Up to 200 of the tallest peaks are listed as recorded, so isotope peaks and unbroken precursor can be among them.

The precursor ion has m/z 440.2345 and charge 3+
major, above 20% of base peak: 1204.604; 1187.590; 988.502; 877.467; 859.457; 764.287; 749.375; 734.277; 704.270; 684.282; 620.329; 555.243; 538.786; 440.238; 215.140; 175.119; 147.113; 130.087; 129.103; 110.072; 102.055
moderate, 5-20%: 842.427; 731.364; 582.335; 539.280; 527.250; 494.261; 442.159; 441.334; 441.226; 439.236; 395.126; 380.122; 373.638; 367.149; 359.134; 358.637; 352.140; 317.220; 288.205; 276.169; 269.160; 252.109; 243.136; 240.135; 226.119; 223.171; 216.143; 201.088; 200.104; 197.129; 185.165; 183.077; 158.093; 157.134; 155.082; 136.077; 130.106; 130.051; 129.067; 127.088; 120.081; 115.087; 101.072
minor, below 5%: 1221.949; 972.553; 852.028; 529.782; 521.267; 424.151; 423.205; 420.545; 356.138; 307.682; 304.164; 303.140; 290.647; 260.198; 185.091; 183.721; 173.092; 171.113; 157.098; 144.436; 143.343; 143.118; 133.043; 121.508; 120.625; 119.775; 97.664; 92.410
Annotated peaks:
Q immonium 101.072
E immonium 102.055
y1-H2O 129.103
y1-NH3 130.087
y1-H2O isotope 130.106
y1 147.113
a2 215.140
a2 isotope 216.143
b2 243.136
y2 260.198
y3 317.220
p+++ 440.238
y9-H2O++ 494.261
y10-H2O++ 529.782
y10++ 538.786
y6 620.329
y7-H2O 731.364
y7 749.375
y8-H2O 859.457
y8 877.467
y9-NH3 988.502
y11-H2O 1187.590
Peptide matches: {"LEAQKESSEGLK": "99%"}
PTMs: none
Formula: C55H95N15O22
Monoisotopic mass: 1317.6776 Da
Matched intensity: 40%
Backbone bonds with an ion: 7 of 11
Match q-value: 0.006
Measured neutral mass: 1317.682 Da

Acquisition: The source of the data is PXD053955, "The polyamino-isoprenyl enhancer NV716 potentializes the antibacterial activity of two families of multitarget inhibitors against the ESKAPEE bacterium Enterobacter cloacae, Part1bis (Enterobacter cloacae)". Organism: Enterobacter cloacae. Conditions of this sample: strain: ATCC 23355; material: cell lysate; extract: streptavidin enrichment of click-labelled proteins. Protease: trypsin. The peptides were measured on Q Exactive Plus. Charge deconvolution was applied to those fragments whose charge was readable.